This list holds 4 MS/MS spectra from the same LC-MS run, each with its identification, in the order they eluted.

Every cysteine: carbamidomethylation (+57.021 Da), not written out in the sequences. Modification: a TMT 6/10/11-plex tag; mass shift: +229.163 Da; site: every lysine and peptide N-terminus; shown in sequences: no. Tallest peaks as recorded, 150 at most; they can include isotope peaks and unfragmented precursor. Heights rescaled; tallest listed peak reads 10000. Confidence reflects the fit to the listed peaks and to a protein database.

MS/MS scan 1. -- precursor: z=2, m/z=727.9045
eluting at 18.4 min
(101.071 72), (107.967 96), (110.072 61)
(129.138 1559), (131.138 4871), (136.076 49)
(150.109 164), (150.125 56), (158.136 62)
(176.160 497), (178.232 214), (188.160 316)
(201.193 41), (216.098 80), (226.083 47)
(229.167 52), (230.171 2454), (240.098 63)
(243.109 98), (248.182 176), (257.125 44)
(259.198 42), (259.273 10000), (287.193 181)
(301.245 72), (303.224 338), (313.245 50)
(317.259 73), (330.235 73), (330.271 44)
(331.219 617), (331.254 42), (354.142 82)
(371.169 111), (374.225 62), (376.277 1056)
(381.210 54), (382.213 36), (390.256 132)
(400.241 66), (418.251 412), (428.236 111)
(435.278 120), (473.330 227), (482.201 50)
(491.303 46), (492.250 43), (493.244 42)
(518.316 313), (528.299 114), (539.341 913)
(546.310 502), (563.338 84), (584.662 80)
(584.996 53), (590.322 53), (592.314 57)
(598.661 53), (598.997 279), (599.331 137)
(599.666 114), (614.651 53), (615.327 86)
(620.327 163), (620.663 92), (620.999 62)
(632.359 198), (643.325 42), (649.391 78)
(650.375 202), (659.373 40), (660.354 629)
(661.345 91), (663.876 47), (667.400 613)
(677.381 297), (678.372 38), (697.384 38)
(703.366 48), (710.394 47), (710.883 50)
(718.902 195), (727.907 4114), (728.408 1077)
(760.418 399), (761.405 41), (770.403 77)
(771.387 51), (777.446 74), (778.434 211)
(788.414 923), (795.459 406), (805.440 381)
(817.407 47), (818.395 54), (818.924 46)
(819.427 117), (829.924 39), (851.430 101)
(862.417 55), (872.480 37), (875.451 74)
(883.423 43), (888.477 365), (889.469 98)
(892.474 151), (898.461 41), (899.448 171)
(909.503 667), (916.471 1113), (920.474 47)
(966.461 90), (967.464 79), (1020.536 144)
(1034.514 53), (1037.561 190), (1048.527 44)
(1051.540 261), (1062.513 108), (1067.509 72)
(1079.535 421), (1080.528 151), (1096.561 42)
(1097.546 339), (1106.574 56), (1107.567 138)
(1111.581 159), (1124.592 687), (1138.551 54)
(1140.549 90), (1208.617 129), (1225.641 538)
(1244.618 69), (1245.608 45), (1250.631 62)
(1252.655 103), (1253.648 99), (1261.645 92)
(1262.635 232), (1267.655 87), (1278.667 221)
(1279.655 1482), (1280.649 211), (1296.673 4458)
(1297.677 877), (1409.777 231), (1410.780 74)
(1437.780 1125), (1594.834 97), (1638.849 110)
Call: TSQNQQYK
Confidence: 99%
Lower-ranked matches: none in contention
Mods: only the fixed ones; Chemical formula: C57[13C]8H105N15[15N]2O20; Explained intensity: 49%; Cleavages seen: 7 of 7; Observed mass: 1453.794 Da
Fragment assignments: {"101.071": "imm. Q", "129.138": "tag reporter", "131.138": "tag reporter", "136.076": "imm. Y", "230.171": "tag ion", "303.224": "a1", "331.219": "b1", "371.169": "QNQ internal", "376.277": "y1", "390.256": "a2", "400.241": "b2-H2O", "418.251": "b2", "518.316": "a3", "528.299": "b3-H2O", "539.341": "y2", "546.310": "b3", "632.359": "a4", "643.325": "b4-NH3", "649.391": "y3-H2O", "650.375": "y3-NH3", "660.354": "b4", "667.400": "y3", "718.902": "precursor-H2O 2+", "727.907": "precursor 2+", "728.408": "precursor 2+ M+1", "760.418": "a5", "770.403": "b5-H2O", "771.387": "b5-NH3", "777.446": "y4-H2O", "778.434": "y4-NH3", "788.414": "b5", "795.459": "y4", "888.477": "a6", "892.474": "y5-NH3", "898.461": "b6-H2O", "899.448": "b6-NH3", "909.503": "y5", "916.471": "b6", "1020.536": "y6-NH3", "1037.561": "y6", "1051.540": "a7", "1062.513": "b7-NH3", "1079.535": "b7", "1106.574": "y7-H2O", "1107.567": "y7-NH3", "1124.592": "y7"}

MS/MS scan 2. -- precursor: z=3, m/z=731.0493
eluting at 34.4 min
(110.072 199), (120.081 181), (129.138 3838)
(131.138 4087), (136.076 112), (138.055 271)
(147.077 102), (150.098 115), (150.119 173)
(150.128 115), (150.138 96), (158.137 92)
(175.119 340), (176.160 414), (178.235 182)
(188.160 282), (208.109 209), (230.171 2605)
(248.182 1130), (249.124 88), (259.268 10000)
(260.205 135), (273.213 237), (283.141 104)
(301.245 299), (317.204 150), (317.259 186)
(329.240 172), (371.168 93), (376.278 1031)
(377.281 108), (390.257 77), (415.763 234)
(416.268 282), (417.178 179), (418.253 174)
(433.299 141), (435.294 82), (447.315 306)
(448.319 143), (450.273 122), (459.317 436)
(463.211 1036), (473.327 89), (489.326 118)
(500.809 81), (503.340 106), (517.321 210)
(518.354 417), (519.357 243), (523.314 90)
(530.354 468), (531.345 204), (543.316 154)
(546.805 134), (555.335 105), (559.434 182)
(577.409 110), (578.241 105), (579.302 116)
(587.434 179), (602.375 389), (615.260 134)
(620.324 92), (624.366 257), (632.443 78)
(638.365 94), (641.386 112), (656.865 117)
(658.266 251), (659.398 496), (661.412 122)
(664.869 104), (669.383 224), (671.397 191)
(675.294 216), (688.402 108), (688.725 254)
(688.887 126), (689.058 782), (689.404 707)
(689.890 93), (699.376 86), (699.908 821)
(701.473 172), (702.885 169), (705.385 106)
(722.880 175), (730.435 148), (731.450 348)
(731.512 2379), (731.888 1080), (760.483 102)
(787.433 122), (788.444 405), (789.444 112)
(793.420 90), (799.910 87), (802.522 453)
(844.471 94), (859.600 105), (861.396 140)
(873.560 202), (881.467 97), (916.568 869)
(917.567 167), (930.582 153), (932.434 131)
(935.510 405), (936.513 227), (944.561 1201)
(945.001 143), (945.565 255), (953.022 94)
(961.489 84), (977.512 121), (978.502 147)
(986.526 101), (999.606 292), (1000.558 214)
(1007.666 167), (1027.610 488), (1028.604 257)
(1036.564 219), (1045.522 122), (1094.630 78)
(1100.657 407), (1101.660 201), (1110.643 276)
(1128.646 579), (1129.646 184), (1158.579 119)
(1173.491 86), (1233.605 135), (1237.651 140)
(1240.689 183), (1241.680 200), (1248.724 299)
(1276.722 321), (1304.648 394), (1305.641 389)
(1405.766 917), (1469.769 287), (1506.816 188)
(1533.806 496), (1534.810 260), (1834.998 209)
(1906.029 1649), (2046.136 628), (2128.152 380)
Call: KNENM(+15.99)TFEEAM(+15.99)K
Confidence: 90%
Lower-ranked matches: none in contention
Mods: oxidation on M5 and oxidation on M11; Chemical formula: C85[13C]12H158N19[15N]3O30S2; Explained intensity: 33%; Cleavages seen: 6 of 11; Observed mass: 2190.126 Da
Fragment assignments: {"120.081": "imm. F", "129.138": "tag reporter", "131.138": "tag reporter", "230.171": "tag ion", "376.278": "y1", "377.281": "y1 M+1", "415.763": "b3 2+", "459.317": "y2-CH4SO", "523.314": "y2", "530.354": "y3-CH4SO", "559.434": "a1", "587.434": "b1", "659.398": "y4-CH4SO", "701.473": "b2", "705.385": "y4-H2O", "788.444": "y5-CH4SO", "789.444": "y5-CH4SO M+1", "802.522": "a3", "916.568": "a4", "917.567": "a4 M+1", "935.510": "y6-CH4SO", "936.513": "y6-CH4SO M+1", "944.561": "b4", "945.565": "b4 M+1", "1036.564": "y7-CH4SO", "1128.646": "b6-CH4SO", "1129.646": "b6-CH4SO M+1", "1533.806": "b9-CH4SO", "1534.810": "b9-CH4SO M+1"}

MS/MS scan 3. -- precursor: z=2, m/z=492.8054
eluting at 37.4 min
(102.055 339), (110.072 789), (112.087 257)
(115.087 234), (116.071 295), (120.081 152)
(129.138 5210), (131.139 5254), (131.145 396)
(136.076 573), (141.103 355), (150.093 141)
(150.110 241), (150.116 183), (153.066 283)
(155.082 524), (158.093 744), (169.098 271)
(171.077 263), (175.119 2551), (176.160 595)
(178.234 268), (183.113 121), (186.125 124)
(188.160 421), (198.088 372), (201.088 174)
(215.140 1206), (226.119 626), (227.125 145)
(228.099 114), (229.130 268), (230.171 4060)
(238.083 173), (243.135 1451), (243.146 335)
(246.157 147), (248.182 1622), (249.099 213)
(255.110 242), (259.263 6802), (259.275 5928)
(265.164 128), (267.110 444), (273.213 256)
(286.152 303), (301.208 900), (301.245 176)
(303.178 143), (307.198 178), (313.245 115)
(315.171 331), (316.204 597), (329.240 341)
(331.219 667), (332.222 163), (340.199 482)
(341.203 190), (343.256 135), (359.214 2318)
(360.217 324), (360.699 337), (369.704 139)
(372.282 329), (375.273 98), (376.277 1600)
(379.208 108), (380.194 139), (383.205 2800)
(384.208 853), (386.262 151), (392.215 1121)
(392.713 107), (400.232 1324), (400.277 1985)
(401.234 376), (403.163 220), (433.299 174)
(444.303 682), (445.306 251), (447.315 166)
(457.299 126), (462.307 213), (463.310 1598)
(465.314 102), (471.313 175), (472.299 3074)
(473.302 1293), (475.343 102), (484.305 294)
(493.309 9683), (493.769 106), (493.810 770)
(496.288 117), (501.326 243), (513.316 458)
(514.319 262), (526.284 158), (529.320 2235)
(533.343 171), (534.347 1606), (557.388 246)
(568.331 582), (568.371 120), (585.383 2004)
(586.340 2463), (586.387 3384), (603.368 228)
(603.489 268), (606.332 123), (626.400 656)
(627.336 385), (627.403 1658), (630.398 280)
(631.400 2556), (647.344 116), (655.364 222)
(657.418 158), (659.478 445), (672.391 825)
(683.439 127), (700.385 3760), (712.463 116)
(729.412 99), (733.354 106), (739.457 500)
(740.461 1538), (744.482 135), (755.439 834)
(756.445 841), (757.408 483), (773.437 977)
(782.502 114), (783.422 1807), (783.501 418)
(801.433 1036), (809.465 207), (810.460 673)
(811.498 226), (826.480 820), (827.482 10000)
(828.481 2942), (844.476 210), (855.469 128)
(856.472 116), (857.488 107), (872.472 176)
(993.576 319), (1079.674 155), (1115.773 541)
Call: EILPGAR
Confidence: 99%
Lower-ranked matches: none in contention
Mods: only the fixed ones; Chemical formula: C41[13C]4H78N11[15N]O12; Explained intensity: 28%; Cleavages seen: 6 of 6; Observed mass: 983.596 Da
Fragment assignments: {"102.055": "imm. E", "112.087": "imm. R-NH3", "129.138": "tag reporter", "131.139": "tag reporter", "131.145": "tag reporter", "158.093": "y1-NH3", "175.119": "y1", "229.130": "y2-NH3", "230.171": "tag ion", "246.157": "y2", "286.152": "y3-NH3", "303.178": "y3", "331.219": "a1", "332.222": "a1 M+1", "359.214": "b1", "360.217": "b1 M+1", "383.205": "y4-NH3", "384.208": "y4-NH3 M+1", "400.232": "y4", "401.234": "y4 M+1", "444.303": "a2", "445.306": "a2 M+1", "472.299": "b2", "473.302": "b2 M+1", "496.288": "y5-NH3", "513.316": "y5", "514.319": "y5 M+1", "557.388": "a3", "585.383": "b3", "626.400": "y6", "739.457": "b5"}

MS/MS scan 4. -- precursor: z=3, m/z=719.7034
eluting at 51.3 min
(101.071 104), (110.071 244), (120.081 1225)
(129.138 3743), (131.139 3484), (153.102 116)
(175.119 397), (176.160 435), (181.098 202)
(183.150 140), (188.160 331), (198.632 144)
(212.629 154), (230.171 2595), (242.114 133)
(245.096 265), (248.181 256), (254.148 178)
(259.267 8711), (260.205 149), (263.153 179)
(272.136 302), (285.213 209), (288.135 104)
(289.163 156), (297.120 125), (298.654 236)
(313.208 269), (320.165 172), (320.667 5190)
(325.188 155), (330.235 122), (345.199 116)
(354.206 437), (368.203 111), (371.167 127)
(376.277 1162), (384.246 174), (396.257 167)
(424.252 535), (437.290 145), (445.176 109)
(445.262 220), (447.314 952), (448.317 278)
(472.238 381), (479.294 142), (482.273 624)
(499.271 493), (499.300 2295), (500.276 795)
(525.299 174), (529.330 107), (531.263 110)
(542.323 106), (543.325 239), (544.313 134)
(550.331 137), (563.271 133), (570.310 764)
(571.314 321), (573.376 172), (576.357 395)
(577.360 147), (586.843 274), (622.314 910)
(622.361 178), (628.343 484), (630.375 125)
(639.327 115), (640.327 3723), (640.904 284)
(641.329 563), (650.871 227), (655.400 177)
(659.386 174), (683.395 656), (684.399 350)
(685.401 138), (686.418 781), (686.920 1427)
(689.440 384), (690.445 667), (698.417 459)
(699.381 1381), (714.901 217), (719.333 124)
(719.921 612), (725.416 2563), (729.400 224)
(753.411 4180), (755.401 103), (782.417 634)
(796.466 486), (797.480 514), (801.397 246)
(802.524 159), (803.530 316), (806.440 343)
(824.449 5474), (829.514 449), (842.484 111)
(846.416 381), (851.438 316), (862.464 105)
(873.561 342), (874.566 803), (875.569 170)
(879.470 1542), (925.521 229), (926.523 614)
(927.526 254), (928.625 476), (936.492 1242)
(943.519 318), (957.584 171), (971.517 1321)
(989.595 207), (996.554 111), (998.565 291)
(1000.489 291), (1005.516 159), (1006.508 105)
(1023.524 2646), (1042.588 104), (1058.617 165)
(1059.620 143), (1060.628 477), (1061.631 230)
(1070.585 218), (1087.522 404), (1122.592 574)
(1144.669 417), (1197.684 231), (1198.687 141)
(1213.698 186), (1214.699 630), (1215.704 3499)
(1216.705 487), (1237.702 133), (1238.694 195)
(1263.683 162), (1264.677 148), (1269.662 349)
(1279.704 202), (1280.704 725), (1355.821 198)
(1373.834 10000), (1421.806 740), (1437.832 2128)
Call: GHTDIAFVSGPM(+15.99)AEPINR
Confidence: 99%
Lower-ranked matches: none in contention
Mods: oxidation on M12; Chemical formula: C91[13C]4H150N25[15N]O29S; Explained intensity: 49%; Cleavages seen: 15 of 17; Observed mass: 2156.088 Da
Fragment assignments: {"110.071": "imm. H", "120.081": "imm. F", "129.138": "tag reporter", "131.139": "tag reporter", "175.119": "y1", "212.629": "b2 2+", "230.171": "tag ion", "242.114": "SGP internal", "254.148": "b3-H2O 2+", "263.153": "b3 2+", "272.136": "y2-NH3", "289.163": "y2", "320.667": "b4 2+", "325.188": "PIN internal", "368.203": "b5-H2O 2+", "396.257": "a2", "424.252": "b2", "445.176": "PM(+15.99)AE internal", "472.238": "y8 2+", "482.273": "y4-NH3", "499.300": "y4", "525.299": "b3", "570.310": "b9-H2O 2+", "622.314": "b4-H2O", "628.343": "y5", "640.327": "b4", "641.329": "b4 M+1", "699.381": "y6", "725.416": "a5", "753.411": "b5", "782.417": "y7-CH4SO", "806.440": "b6-H2O", "824.449": "b6", "846.416": "y7", "879.470": "y8-CH4SO", "936.492": "y9-CH4SO", "943.519": "a7", "971.517": "b7", "1000.489": "y9", "1023.524": "y10-CH4SO", "1042.588": "a8", "1070.585": "b8", "1087.522": "y10", "1122.592": "y11-CH4SO", "1269.662": "y12-CH4SO"}
Another precursor seems to contribute: M(+15.99)ADAILEAK, 2+, precursor 718.42. Ions: y1 376.277, y2 447.314, b3 563.271, y3 576.357, y4 689.440, y5 802.524, y6 873.561

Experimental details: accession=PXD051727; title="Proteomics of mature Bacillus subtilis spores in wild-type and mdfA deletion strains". The analysed material came from Bacillus subtilis PY79. Conditions of this sample: strain: PY79; material: mature spores; extract: high pH reversed-phase peptide fraction; fraction: 3. Peptides were produced with trypsin as the protease. The data come from Orbitrap Fusion.